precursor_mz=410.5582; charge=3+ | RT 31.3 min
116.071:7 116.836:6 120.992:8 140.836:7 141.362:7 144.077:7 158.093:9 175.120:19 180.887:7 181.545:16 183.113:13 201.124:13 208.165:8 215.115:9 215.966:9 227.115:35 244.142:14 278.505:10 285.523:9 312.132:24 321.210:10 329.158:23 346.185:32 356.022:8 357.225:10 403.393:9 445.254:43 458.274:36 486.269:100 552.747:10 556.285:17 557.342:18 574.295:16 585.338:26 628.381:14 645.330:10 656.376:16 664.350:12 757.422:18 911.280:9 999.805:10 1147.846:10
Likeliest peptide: SRLEVAEVNGR - 0.99
Chemical formula: C50H88N18O18; Theoretical neutral mass: 1228.6524 Da; Intensity explained: 65%; Bond coverage: 8 of 10; Protein match: Calcium-binding and coiled-coil domain-containing protein 1 (Calcoco1, Q8CGU1); Observed mass: 1228.653 Da; Order not fixed by the main ion series: S1-R2, N9-G10
Marked peaks: 158.09 (y1-17), 175.12 (y1), 215.12 (y2-17), 227.12 (b2-17), 244.14 (b2), 329.16 (y3-17), 346.19 (y3), 357.23 (b3), 445.25 (y4), 458.27 (a4), 486.27 (b4), 556.29 (y5-18), 557.34 (a5), 574.30 (y5), 585.34 (b5), 628.38 (a6), 645.33 (y6), 656.38 (b6)

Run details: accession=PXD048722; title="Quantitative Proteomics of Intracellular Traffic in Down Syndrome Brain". This sample is of Mus musculus origin. Sample details: strain: Ts65Dn x B6C3F1 offspring; material: cerebral cortex synaptic fraction; extract: Triton-insoluble synaptic fraction. Protease: trypsin. The measurements were made on Orbitrap Fusion.